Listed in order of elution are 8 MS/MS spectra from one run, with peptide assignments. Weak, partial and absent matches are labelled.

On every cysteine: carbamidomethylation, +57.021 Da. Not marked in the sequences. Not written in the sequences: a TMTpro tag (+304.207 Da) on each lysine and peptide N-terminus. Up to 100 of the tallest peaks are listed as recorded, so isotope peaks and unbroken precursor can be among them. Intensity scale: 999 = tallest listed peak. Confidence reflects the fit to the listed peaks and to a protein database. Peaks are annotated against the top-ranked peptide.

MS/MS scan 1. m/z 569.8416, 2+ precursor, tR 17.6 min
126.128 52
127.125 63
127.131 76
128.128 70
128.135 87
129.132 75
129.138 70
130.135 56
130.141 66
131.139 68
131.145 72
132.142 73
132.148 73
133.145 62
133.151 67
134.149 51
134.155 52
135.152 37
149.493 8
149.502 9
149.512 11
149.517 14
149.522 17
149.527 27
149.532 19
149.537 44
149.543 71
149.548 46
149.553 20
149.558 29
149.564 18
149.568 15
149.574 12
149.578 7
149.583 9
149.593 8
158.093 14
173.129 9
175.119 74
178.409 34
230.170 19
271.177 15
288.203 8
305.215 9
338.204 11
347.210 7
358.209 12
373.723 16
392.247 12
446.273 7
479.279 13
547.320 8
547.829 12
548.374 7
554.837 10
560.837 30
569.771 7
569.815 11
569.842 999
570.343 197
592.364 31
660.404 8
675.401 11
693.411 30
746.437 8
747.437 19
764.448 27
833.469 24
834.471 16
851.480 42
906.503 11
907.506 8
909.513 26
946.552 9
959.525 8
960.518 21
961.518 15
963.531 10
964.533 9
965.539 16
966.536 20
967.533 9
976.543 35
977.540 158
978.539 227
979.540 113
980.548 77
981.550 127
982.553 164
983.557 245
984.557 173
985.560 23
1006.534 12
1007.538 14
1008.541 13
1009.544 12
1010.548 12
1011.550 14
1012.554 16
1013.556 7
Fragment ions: 175.119 y(1) +R, 547.320 y(5), 660.404 y(6) +L, 747.437 y(7) +S, 392.247 b(1) +S, 479.279 b(2) +S, 592.364 b(3) +L, 158.093 y(1)-NH3, 946.552 b(7)-H2O, 560.837 prec-H2O^2, 569.842 prec^2, 305.215 whole tag, 126.128 reporter, 127.125 reporter, 127.131 reporter, 128.128 reporter, 128.135 reporter, 129.132 reporter, 129.138 reporter, 130.135 reporter, 130.141 reporter, 131.139 reporter, 131.145 reporter, 132.142 reporter, 132.148 reporter, 133.145 reporter, 133.151 reporter, 134.149 reporter, 134.155 reporter, 135.152 reporter, 570.343 prec^2 iso1
Sequence: SSLLSATR - 75%
Observed mass: 1137.669 Da

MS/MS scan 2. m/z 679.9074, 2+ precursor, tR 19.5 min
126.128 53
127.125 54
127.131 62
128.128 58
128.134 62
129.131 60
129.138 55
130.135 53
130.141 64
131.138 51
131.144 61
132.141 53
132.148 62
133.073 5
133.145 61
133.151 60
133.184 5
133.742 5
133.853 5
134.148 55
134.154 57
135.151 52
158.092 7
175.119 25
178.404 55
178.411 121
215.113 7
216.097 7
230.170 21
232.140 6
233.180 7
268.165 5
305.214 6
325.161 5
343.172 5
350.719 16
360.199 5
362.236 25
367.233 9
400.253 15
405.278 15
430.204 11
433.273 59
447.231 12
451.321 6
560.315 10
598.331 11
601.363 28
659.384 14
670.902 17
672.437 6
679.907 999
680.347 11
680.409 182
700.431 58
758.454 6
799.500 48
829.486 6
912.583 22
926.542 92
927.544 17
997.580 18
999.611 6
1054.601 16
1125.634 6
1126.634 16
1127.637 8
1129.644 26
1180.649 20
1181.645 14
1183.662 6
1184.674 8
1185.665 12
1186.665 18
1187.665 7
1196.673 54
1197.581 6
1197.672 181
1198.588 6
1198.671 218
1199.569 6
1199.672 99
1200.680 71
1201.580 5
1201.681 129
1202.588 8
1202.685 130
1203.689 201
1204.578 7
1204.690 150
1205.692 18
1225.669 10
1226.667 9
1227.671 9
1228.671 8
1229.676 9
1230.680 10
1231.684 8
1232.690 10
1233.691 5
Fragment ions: 175.119 y(1) +R, 232.140 y(2) +G, 360.199 y(3) +Q, 447.231 y(4) +S, 560.315 y(5) +I, 659.384 y(6) +V, 758.454 y(7) +V, 829.486 y(8) +A, 926.542 y(9) +P, 997.580 y(10) +A, 362.236 b(1) +G, 433.273 b(2) +A, 601.363 b(4) +PA, 700.431 b(5) +V, 799.500 b(6) +V, 912.583 b(7) +I, 999.611 b(8) +S, 158.092 y(1)-NH3, 215.113 y(2)-NH3, 343.172 y(3)-NH3, 430.204 y(4)-NH3, 405.278 a(2), 672.437 a(5), 670.902 prec-H2O^2, 679.907 prec^2, 268.165 internal PAV, 367.233 internal PAVV, 305.214 whole tag, 126.128 reporter, 127.125 reporter, 127.131 reporter, 128.128 reporter, 128.134 reporter, 129.131 reporter, 129.138 reporter, 130.135 reporter, 130.141 reporter, 131.138 reporter, 131.144 reporter, 132.141 reporter, 132.148 reporter, 133.145 reporter, 133.151 reporter, 134.148 reporter, 134.154 reporter, 135.151 reporter, 680.409 prec^2 iso1, 927.544 y(9) iso1
Sequence: GAPAVVISQGR - 99%
Theoretical neutral mass: 1357.8002 Da | Protein's organism: Homo sapiens | Observed mass: 1357.800 Da

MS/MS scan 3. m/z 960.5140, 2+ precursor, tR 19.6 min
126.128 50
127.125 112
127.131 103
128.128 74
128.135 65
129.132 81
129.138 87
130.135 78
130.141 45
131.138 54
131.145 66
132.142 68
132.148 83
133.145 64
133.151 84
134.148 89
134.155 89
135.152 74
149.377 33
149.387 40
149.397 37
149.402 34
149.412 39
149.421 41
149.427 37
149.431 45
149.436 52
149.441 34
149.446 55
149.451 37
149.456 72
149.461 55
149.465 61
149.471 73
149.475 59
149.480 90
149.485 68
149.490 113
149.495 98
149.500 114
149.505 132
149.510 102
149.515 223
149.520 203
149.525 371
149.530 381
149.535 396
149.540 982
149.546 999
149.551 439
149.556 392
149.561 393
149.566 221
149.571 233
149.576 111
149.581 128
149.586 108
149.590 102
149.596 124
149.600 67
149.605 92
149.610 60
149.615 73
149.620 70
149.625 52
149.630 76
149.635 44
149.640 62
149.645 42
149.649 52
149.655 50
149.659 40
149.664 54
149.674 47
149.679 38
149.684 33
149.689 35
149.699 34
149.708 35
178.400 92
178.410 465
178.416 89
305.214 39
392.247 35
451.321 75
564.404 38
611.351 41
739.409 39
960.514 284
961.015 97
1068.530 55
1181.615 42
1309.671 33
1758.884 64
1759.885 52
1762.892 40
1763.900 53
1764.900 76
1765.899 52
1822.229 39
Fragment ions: 451.321 y(1) +K, 611.351 y(2) +C, 739.409 y(3) +Q, 392.247 b(1) +S, 1068.530 b(7), 1181.615 b(8) +I, 1309.671 b(9) +Q, 960.514 prec^2, 305.214 whole tag, 126.128 reporter, 127.125 reporter, 127.131 reporter, 128.128 reporter, 128.135 reporter, 129.132 reporter, 129.138 reporter, 130.135 reporter, 130.141 reporter, 131.138 reporter, 131.145 reporter, 132.142 reporter, 132.148 reporter, 133.145 reporter, 133.151 reporter, 134.148 reporter, 134.155 reporter, 135.152 reporter, 961.015 prec^2 iso1
Sequence: SICSTTNIQCK - 90%
Theoretical neutral mass: 1919.0102 Da | Protein's organism: Homo sapiens | Observed mass: 1919.013 Da

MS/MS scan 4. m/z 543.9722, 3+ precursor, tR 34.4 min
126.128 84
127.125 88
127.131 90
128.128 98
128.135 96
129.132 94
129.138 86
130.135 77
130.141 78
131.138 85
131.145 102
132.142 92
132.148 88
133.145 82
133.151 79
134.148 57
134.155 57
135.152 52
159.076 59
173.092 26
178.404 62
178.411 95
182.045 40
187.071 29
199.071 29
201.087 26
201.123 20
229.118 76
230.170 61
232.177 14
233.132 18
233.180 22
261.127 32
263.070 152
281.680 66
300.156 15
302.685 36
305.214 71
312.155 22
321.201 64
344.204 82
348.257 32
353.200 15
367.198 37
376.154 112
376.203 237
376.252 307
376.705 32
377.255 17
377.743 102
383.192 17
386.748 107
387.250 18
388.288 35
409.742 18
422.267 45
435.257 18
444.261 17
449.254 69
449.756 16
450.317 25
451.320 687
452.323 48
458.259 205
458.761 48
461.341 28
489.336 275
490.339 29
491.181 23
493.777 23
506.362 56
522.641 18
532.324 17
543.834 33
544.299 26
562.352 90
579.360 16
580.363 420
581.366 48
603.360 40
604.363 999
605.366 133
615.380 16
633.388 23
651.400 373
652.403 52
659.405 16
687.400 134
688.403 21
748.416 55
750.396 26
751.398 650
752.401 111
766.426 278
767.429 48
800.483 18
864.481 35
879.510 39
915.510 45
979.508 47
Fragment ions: 451.320 y(1) +K, 580.363 y(2) +E, 651.400 y(3) +A, 766.426 y(4) +D, 879.510 y(5) +L, 376.252 b(1) +A, 489.336 b(2) +L, 604.363 b(3) +D, 751.398 b(4) +M(+15.99), 864.481 b(5) +L, 979.508 b(6) +D, 562.352 y(2)-H2O, 281.680 y(2)-H2O^2, 633.388 y(3)-H2O, 748.416 y(4)-H2O, 687.400 b(4)-CH4SO, 800.483 b(5)-CH4SO, 915.510 b(6)-CH4SO, 348.257 a(1), 461.341 a(2), 522.641 prec-CH4SO^3, 159.076 internal DA-CO, 173.092 internal AE-CO, 187.071 internal DA, 201.087 internal AE, 201.123 internal LD-CO, 229.118 internal LD, 233.132 internal M(+15.99)L-CO, 261.127 internal M(+15.99)L, 263.070 internal DM(+15.99), 300.156 internal LDA, 376.154 internal LDM(+15.99), 491.181 internal DM(+15.99)LD, 305.214 whole tag, 126.128 reporter, 127.125 reporter, 127.131 reporter, 128.128 reporter, 128.135 reporter, 129.132 reporter, 129.138 reporter, 130.135 reporter, 130.141 reporter, 131.138 reporter, 131.145 reporter, 132.142 reporter, 132.148 reporter, 133.145 reporter, 133.151 reporter, 134.148 reporter, 134.155 reporter, 135.152 reporter, 377.255 b(1) iso1, 452.323 y(1) iso1, 490.339 b(2) iso1, 581.366 y(2) iso1, 605.366 b(3) iso1, 652.403 y(3) iso1, 688.403 b(4)-CH4SO iso1, 752.401 b(4) iso1, 767.429 y(4) iso1
Sequence: ALDM(+15.99)LDAEK - 99%
Theoretical neutral mass: 1628.8941 Da | Protein's organism: Homo sapiens | Observed mass: 1628.895 Da

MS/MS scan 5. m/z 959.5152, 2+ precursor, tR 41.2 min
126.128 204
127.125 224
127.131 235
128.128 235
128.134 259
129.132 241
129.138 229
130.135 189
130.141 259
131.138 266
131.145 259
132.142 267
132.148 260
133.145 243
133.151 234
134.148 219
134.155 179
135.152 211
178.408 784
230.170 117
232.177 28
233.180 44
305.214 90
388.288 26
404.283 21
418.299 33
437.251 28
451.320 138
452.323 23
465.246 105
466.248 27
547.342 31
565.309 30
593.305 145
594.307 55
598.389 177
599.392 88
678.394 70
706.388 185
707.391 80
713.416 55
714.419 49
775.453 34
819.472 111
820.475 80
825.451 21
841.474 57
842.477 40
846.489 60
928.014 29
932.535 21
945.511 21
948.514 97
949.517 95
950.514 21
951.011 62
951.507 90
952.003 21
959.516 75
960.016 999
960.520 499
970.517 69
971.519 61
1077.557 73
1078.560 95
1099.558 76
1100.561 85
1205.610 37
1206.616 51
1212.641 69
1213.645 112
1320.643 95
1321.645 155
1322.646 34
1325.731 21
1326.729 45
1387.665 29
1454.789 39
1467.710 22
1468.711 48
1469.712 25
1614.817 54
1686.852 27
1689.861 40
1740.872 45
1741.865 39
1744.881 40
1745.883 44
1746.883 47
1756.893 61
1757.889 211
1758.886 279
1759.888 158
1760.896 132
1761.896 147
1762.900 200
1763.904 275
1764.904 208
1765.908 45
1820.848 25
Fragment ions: 451.320 y(1) +K, 598.389 y(2) +F, 713.416 y(3) +D, 841.474 y(4) +Q, 970.517 y(5) +E, 1099.558 y(6) +E, 1212.641 y(7) +L, 1325.731 y(8) +I, 465.246 b(1) +C, 593.305 b(2) +Q, 706.388 b(3) +I, 819.472 b(4) +L, 948.514 b(5) +E, 1077.557 b(6) +E, 1205.610 b(7) +Q, 1320.643 b(8) +D, 1467.710 b(9) +F, 437.251 a(1), 565.309 a(2), 678.394 a(3), 951.011 prec-NH3^2, 959.516 prec^2, 305.214 whole tag, 126.128 reporter, 127.125 reporter, 127.131 reporter, 128.128 reporter, 128.134 reporter, 129.132 reporter, 129.138 reporter, 130.135 reporter, 130.141 reporter, 131.138 reporter, 131.145 reporter, 132.142 reporter, 132.148 reporter, 133.145 reporter, 133.151 reporter, 134.148 reporter, 134.155 reporter, 135.152 reporter, 452.323 y(1) iso1, 466.248 b(1) iso1, 594.307 b(2) iso1, 599.392 y(2) iso1, 707.391 b(3) iso1, 714.419 y(3) iso1, 820.475 b(4) iso1, 842.477 y(4) iso1, 949.517 b(5) iso1, 950.514 b(5) iso2, 951.507 prec-NH3^2 iso1, 952.003 prec-NH3^2 iso2, 971.519 y(5) iso1, 1078.560 b(6) iso1, 1100.561 y(6) iso1, 1206.616 b(7) iso1
Sequence: CQILEEQDFK - 99%
Theoretical neutral mass: 1917.0163 Da | Protein's organism: Homo sapiens | Observed mass: 1917.016 Da

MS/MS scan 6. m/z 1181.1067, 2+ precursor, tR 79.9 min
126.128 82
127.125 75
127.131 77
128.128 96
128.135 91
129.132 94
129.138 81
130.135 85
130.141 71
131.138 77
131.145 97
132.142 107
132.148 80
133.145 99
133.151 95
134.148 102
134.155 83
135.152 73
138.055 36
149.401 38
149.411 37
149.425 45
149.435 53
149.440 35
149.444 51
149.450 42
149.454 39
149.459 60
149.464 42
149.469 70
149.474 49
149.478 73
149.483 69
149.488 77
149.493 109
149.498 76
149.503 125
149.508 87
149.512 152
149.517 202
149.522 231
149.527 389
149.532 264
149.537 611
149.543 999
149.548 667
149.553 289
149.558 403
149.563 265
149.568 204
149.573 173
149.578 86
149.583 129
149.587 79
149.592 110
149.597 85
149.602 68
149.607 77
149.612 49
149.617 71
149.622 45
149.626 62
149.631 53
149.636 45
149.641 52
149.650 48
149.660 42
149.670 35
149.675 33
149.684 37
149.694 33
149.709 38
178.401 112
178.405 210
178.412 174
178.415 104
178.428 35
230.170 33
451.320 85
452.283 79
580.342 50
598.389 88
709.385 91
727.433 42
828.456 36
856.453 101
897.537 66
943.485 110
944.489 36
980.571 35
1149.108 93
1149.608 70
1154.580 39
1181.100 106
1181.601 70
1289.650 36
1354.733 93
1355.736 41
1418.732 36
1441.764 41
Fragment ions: 451.320 y(1) +K, 598.389 y(2) +F, 727.433 y(3) +E, 897.537 y(5) +GL, 1418.732 y(9), 452.283 b(1) +F, 580.342 b(2) +Q, 709.385 b(3) +E, 856.453 b(4) +F, 943.485 b(5) +S, 1154.580 b(7) +PN, 980.571 y(6)-CH4SO, 1354.733 y(9)-CH4SO, 1441.764 y(10)-CH4SO, 828.456 a(4), 1149.108 prec-CH4SO^2, 126.128 reporter, 127.125 reporter, 127.131 reporter, 128.128 reporter, 128.135 reporter, 129.132 reporter, 129.138 reporter, 130.135 reporter, 130.141 reporter, 131.138 reporter, 131.145 reporter, 132.142 reporter, 132.148 reporter, 133.145 reporter, 133.151 reporter, 134.148 reporter, 134.155 reporter, 135.152 reporter, 944.489 b(5) iso1, 1149.608 prec-CH4SO^2 iso1, 1355.736 y(9)-CH4SO iso1
Sequence: FQEFSPNYM(+15.99)GLEFK - 90%
Theoretical neutral mass: 2360.2008 Da | Protein's organism: Homo sapiens | Observed mass: 2360.199 Da

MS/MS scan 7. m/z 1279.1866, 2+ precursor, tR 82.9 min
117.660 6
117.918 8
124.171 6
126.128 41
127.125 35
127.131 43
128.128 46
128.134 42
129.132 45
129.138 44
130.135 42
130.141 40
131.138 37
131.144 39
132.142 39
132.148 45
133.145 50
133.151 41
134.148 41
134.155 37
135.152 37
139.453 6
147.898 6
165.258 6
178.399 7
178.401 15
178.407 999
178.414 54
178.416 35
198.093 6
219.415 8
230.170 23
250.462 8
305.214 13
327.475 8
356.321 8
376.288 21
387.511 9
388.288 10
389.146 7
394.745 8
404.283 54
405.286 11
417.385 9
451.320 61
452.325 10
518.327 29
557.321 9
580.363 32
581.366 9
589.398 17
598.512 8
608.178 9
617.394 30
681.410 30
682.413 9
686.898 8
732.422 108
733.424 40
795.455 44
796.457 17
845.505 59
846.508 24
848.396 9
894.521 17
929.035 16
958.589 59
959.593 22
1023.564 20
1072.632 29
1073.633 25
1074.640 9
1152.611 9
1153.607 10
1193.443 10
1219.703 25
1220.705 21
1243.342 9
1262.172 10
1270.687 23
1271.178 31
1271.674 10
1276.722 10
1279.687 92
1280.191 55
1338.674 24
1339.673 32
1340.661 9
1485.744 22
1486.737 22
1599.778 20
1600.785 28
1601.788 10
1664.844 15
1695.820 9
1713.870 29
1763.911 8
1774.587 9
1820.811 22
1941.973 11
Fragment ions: 451.320 y(1) +K, 580.363 y(2) +E, 681.410 y(3) +T, 795.455 y(4) +N, 894.521 y(5) +V, 1023.564 y(6) +E, 1152.611 y(7) +E, 1338.674 y(9) +GE, 1485.744 y(10) +F, 1599.778 y(11) +N, 404.283 b(1) +V, 518.327 b(2) +N, 617.394 b(3) +V, 732.422 b(4) +D, 845.505 b(5) +I, 958.589 b(6) +I, 1072.632 b(7) +N, 1219.703 b(8) +F, 1276.722 b(9) +G, 376.288 a(1), 589.398 a(3), 305.214 whole tag, 126.128 reporter, 127.125 reporter, 127.131 reporter, 128.128 reporter, 128.134 reporter, 129.132 reporter, 129.138 reporter, 130.135 reporter, 130.141 reporter, 131.138 reporter, 131.144 reporter, 132.142 reporter, 132.148 reporter, 133.145 reporter, 133.151 reporter, 134.148 reporter, 134.155 reporter, 135.152 reporter, 405.286 b(1) iso1, 452.325 y(1) iso1, 581.366 y(2) iso1, 682.413 y(3) iso1, 733.424 b(4) iso1, 796.457 y(4) iso1, 846.508 b(5) iso1, 959.593 b(6) iso1, 1073.633 b(7) iso1, 1074.640 b(7) iso2, 1153.607 y(7) iso1, 1220.705 b(8) iso1, 1339.673 y(9) iso1, 1486.737 y(10) iso1, 1600.785 y(11) iso1, 1601.788 y(11) iso2
Sequence: VNVDIINFGEEEVNTEK - 99%
Theoretical neutral mass: 2556.3568 Da | Observed mass: 2556.359 Da

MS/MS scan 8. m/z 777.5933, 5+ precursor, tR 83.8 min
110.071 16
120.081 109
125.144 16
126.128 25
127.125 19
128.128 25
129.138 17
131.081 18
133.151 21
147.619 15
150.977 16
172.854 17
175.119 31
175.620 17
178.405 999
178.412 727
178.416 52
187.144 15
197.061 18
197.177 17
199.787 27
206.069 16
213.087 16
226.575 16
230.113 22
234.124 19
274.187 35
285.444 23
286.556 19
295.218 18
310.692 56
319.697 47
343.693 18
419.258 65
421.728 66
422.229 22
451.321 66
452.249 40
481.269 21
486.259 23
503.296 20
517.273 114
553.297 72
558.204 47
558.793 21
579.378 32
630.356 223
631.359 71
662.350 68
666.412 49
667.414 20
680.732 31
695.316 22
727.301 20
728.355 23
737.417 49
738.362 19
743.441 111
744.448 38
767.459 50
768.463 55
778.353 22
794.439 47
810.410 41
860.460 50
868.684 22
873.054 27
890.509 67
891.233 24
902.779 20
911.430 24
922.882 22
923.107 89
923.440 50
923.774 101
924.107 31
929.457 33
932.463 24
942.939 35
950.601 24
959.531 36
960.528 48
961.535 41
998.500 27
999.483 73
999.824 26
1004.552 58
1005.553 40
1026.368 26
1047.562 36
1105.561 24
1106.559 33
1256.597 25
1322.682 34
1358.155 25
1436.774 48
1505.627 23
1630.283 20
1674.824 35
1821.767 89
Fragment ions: 175.119 y(1) +R, 274.187 y(2) +V, 517.273 y(4) +NE, 630.356 y(5) +L, 743.441 y(6) +I, 890.509 y(7) +F, 1004.552 y(8) +N, 1674.824 y(14), 452.249 b(1) +M(+15.99), 553.297 b(2) +T, 737.417 b(4) +IA, 794.439 b(5) +G, 1105.561 b(18)^2, 923.107 b(23)^3, 1047.562 b(8)-CH4SO, 230.113 internal AGT, 558.204 internal PSEED, 110.071 Imm-H, 120.081 Imm-F, 126.128 reporter, 127.125 reporter, 128.128 reporter, 129.138 reporter, 133.151 reporter, 631.359 y(5) iso1, 744.448 y(6) iso1, 923.440 b(23)^3 iso1, 923.774 b(23)^3 iso2, 924.107 b(23)^3 iso3, 1005.553 y(8) iso1
Sequence: M(+15.99)TIAGTTDTPTDVTHHPIPSEEDINFILNEVR - 90%
Theoretical neutral mass: 3882.9270 Da | Protein's organism: Homo sapiens | Observed mass: 3882.930 Da

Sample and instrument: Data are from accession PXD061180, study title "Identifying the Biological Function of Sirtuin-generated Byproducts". Sample species: Homo sapiens. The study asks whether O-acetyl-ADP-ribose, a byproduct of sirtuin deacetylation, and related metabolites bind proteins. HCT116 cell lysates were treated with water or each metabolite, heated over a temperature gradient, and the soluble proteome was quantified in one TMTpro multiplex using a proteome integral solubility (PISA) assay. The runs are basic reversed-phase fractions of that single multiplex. The sample: strain: HCT116; material: cell lysate; extract: soluble fraction after 48-58 °C heat gradient; multiplexed treatments: water control, O-acetyl-ADP-ribose, ADP-ribose, nicotinamide, NAD, AMP (1 mM each). Enzymatic digestion was performed using trypsin. Mass spectrometer: Orbitrap Fusion Lumos. Fragmentation method: HCD.